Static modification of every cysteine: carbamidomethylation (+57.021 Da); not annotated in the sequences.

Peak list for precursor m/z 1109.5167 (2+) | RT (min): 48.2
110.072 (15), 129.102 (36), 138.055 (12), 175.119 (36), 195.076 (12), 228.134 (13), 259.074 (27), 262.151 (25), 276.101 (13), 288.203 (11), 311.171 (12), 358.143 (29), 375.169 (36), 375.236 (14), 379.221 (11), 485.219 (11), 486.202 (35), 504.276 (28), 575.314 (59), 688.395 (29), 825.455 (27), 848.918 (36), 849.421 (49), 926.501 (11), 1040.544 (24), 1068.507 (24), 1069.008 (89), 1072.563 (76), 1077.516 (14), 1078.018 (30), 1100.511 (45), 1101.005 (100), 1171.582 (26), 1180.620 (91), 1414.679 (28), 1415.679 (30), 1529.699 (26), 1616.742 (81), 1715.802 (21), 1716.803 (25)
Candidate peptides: {"QM[+15.9949]VQVSDQDMNTHLAEISR": 0.99}
Explained intensity: 66% | Bond coverage: 16 of 18 | Precursor neutral mass: 2217.019 Da | Residues the ladder does not order: Q1-M2, Q8-D9
Fragment matches:
H immonium 110.072
y1 175.119
int VQ 228.134
b2-17 259.074
y2 262.151
b2 276.101
b3-64 311.171
b3-17 358.143
b3 375.169
y3 375.236
b4-18 485.219
b4-17 486.202
y4 504.276
y5 575.314
y6 688.395
y7 825.455
y8 926.501
y9 1040.544
prec-64^2 1077.516
prec-64^2 M+1 1078.018
prec-18^2 1100.511
prec-17^2 1101.005
y10 1171.582
y12 1414.679
y12 M+1 1415.679
y13 1529.699
y14 1616.742
y15 1715.802
y15 M+1 1716.803

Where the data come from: The sample was prepared from Homo sapiens. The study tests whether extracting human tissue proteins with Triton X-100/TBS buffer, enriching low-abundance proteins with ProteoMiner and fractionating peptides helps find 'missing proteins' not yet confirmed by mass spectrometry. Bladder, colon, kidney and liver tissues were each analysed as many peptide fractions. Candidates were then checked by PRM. Sample details: material: kidney tissue; method: LC-MS/MS, Q Exactive HF. Digested with trypsin. Precursors were fragmented using HCD.